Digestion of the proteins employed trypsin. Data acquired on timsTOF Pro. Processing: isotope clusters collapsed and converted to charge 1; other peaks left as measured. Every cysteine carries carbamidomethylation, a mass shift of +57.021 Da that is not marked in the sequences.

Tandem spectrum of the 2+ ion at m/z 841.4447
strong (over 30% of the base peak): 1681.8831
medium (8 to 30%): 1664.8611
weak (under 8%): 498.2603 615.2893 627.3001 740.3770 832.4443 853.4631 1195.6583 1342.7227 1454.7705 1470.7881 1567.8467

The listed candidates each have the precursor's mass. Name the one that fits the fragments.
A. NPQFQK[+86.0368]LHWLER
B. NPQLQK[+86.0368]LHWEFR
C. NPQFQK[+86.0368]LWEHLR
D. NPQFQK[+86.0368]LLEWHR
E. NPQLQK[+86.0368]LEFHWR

It's D: NPQFQK[+86.0368]LLEWHR.

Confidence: 0.90
Marked peaks:
  498.2603 y3
  615.2893 b5
  627.3001 y4
  740.3770 y5
  832.4443 precursor-18(2+)
  853.4631 y6
  1195.6583 y8
  1342.7227 y9
  1470.7881 y10
  1567.8467 y11
  1681.8831 precursor